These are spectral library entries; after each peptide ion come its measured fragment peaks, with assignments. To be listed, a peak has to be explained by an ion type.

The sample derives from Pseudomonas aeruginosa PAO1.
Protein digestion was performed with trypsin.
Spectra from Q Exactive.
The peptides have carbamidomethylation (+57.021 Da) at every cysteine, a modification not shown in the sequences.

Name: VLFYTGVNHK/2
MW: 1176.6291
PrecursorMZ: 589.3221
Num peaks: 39
84.081 5 imm(K-NH3)
86.097 100 imm(L/I)
110.072 4 imm(H)
120.081 35 imm(F)
129.102 12 y1-H2O
130.087 1 y1-NH3
136.076 12 imm(Y)
147.113 3 y1
157.097 4 internal GV
185.165 80 a2
213.159 49 b2
233.164 10 internal LF-CO
252.108 3 internal NH
261.158 6 internal LF
266.161 5 y2-H2O
283.144 24 internal FY-CO
284.172 9 y2
311.138 6 internal FY
360.228 8 b3
380.203 3 y3-H2O
398.214 9 y3
408.198 1 internal GVNH
409.710 3 y7++
412.186 1 internal FYT
474.240 4 y8-H2O++
483.246 13 y8++
497.282 3 y4
537.279 3 y5-NH3
539.785 3 y9++
554.305 17 y5
637.341 5 y6-H2O
638.326 5 y6-NH3
655.352 40 y6
800.407 3 y7-H2O
801.391 5 y7-NH3
818.415 35 y7
948.461 6 y8-NH3
965.483 42 y8
1078.566 2 y9
Estimated confidence: 99%

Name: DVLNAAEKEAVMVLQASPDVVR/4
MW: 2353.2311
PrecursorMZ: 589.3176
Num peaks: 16
175.118 16 y1
187.107 98 a2
215.102 37 b2
231.117 10 internal VM
242.148 12 internal LQ
293.169 33 y5++
336.686 13 y6++
373.254 18 y3
585.333 100 y5
672.364 69 y6
743.403 91 y7
871.461 38 y8
970.476 11 b9
1041.518 16 b10
1140.586 17 b11
1271.632 14 b12
Estimated confidence: 99%

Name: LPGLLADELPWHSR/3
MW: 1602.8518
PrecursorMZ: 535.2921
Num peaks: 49
127.086 1 internal PG-CO
143.118 3 internal GL-CO
155.081 13 internal PG
157.133 10 internal LA-CO
159.092 2 imm(W)
171.112 2 internal GL
175.119 8 y1
183.149 9 a2
185.128 5 internal LA
187.070 2 internal AD
211.144 5 b2
217.082 1 internal DE-CO
240.170 2 a3
245.076 5 internal DE
262.150 9 y2
268.164 19 b3
284.138 5 y4-H2O++
284.196 2 internal GLL
298.212 2 internal LLA
300.155 2 internal LAD
316.114 5 internal ADE
341.674 42 y5++
353.254 9 a4
381.248 9 b4
382.184 2 y3-NH3
398.212 7 y6++
399.208 18 y3
429.197 3 internal LADE
452.286 6 internal PGLLA
453.728 2 y7-H2O++
494.336 2 b5
497.595 15 y13+++
520.249 2 y8++
555.769 9 y9++
567.313 10 internal PGLLAD
585.286 17 y4
612.314 6 y10++
665.311 4 y5-NH3
680.399 6 b7
682.340 100 y5
745.888 2 y13++
781.443 2 a8
791.433 1 b8-H2O
795.418 8 y6
809.441 14 b8
924.464 8 y7
1039.495 14 y8
1110.530 17 y9
1223.607 2 y10
Estimated confidence: 99%

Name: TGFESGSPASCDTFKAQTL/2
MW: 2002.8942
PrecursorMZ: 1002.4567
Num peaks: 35
159.076 7 b2
200.103 11 internal AQ
205.097 4 internal GF
233.150 13 y2
277.117 22 internal FE
288.135 5 b3-H2O
301.151 4 internal AQT
306.144 29 b3
334.139 4 internal GFE
343.196 4 y3-H2O
361.207 4 y3
364.150 5 internal FES
407.192 6 a4
417.175 4 b4-H2O
435.189 23 b4
504.206 4 b5-H2O
522.217 6 b5
531.188 12 internal PASCD
560.339 23 y5
561.227 6 b6-H2O
648.260 21 b7-H2O
666.273 16 b7
707.408 14 y6
808.450 10 y7
923.482 12 y8
1170.540 28 y10
1241.577 4 y11
1320.631 11 y12-H2O
1321.619 15 y12-NH3
1338.635 100 y12
1425.668 13 y13
1482.689 27 y14
1551.725 5 y15-H2O
1569.714 32 y15
1698.764 5 y16
Estimated confidence: 99%

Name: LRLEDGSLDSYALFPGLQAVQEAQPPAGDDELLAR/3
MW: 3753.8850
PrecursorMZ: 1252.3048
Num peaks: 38
359.239 2 y3
396.223 6 internal PGLQ
467.262 5 internal PGLQA
472.323 1 y4
528.769 2 y10++
566.328 5 internal PGLQAV
577.294 35 y11++
601.368 2 y5
627.344 9 b5
632.309 2 y12-H2O++
660.830 2 b12++
716.393 5 y6
717.377 1 b13++
888.445 3 y8
959.473 5 y9
981.513 2 b9-H2O
999.504 5 b9
1056.527 12 y10
1088.051 2 y21++
1135.566 6 y11-H2O
1153.581 100 y11
1249.615 3 b11
1264.610 8 y12-NH3
1281.639 8 y12
1320.646 7 b12
1352.673 7 y13
1433.728 20 b13
1481.715 6 y14
1552.797 6 a14
1580.791 48 b14
1592.762 2 y15-NH3
1609.763 7 y15
1708.858 2 y16
1847.948 3 b17
1975.989 4 b18
2146.129 2 b20
2175.086 7 y21
2602.289 8 b24
Estimated confidence: 99%

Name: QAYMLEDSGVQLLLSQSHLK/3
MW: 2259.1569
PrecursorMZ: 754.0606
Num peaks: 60
172.107 23 a2
182.092 7 b2-H2O
199.180 6 internal LL-CO
200.102 23 b2
215.139 3 internal LE-CO
217.137 11 internal ML-CO
227.174 5 internal LL
228.133 13 internal VQ
235.107 3 internal AY
242.149 6 internal QL
243.133 9 internal LE
244.129 3 internal SGV
245.131 6 internal ML
260.196 8 y2
267.115 10 internal YM-CO
285.156 3 internal GVQ
295.111 7 internal YM
345.157 6 b3-H2O
346.138 28 b3-NH3
358.162 5 internal LED
359.157 7 internal DSGV
363.165 29 b3
397.254 15 y3
476.196 3 b4-H2O
477.179 17 b4-NH3
484.287 20 y4
494.206 6 b4
574.842 6 y10-H2O++
575.340 7 y10-NH3++
589.279 8 b5-H2O
590.269 7 b5-NH3
607.289 3 b5
612.350 14 y5
699.376 93 y6
705.406 7 y13++
718.323 3 b6-H2O
762.922 9 y14++
812.461 100 y7
827.438 12 y15++
833.350 6 b7-H2O
883.985 12 y16++
884.483 20 y16++ M+1
925.545 69 y8
977.401 29 b9-H2O
992.481 3 b18-NH3++
995.405 13 b9
1038.630 51 y9
1076.474 12 b10-H2O
1077.461 6 b10-NH3
1094.487 8 b10
1148.668 6 y10-H2O
1149.660 19 y10-NH3
1166.688 44 y10
1204.531 22 b11-H2O
1222.538 9 b11
1265.758 3 y11
1317.615 8 b12-H2O
1322.782 7 y12
1409.809 8 y13
1524.835 9 y14
Estimated confidence: 99%